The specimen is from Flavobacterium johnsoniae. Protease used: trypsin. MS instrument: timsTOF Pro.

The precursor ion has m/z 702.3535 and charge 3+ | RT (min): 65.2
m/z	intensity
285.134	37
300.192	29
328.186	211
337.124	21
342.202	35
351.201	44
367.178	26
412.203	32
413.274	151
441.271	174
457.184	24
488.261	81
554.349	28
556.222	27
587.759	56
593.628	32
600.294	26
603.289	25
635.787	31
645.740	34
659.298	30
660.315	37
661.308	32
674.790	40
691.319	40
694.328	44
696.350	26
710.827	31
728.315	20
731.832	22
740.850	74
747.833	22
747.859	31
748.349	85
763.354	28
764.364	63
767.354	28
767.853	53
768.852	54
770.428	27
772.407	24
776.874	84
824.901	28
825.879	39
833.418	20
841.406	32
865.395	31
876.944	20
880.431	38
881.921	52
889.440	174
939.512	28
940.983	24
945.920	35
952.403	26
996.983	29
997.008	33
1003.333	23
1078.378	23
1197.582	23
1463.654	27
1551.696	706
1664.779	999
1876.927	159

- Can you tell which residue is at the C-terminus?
  It is lysine (K).

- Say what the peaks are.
  285.134 is HF internal; 300.192 is a3+; 328.186 is b3+; 351.201 is y3+; 413.274 is a4+; 441.271 is b4+; 457.184 is GDHF internal; 488.261 is y4+; 554.349 is b5+; 603.289 is y5+; 660.315 is y6+; 696.350 is prec-H2O+++; 710.827 is y12-NH3++; 747.833 is y13++; 767.354 is y14-H2O++; 880.431 is y16-H2O++; 889.440 is y16++; 952.403 is y8+; 1551.696 is y14+; 1664.779 is y15+; 1876.927 is y17+

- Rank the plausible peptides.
  LDVILGGGWNKYEGDHFGK
Probability correct: 0.99
Competing matches: nothing close

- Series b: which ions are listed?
  b3, b4 and b5.

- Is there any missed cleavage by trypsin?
  1 left uncut: after K11.

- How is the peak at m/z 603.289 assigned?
  m/z 603.289 represents y5+, namely the last 5 residues (DHFGK), charge 1+.